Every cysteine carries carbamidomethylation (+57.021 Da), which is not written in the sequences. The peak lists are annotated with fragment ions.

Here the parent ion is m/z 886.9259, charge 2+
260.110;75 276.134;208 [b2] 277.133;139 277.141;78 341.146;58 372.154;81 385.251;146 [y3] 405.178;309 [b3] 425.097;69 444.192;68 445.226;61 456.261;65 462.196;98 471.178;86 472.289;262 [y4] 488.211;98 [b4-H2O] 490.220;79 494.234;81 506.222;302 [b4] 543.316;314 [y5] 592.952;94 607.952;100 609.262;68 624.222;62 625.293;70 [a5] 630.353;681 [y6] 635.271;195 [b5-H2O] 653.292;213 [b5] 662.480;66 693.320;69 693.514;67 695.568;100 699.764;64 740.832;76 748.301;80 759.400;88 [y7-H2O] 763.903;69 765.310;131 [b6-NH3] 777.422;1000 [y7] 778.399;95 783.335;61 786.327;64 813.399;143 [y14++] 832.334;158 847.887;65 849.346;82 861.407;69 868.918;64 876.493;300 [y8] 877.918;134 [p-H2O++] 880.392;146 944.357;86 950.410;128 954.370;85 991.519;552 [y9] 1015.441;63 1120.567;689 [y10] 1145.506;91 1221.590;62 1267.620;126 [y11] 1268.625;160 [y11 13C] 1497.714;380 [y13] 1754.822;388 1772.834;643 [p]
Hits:
* FQETFEDVFSASPLR: 0.99
Chemical formula: C81H117N19O26
Monoisotopic mass: 1771.8417 Da
Error: -2.5 ppm
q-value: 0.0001
Protein's organism: Bos taurus
Measured neutral mass: 1771.837 Da
Residues whose order the peaks leave open: P13-R15

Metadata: Origin (species): Bos taurus. Sample details: strain: Holstein (donor dams); material: pooled embryos; setting: developed in vivo; time: blastocyst. Proteins were cut into peptides with trypsin. The instrument was timsTOF Pro.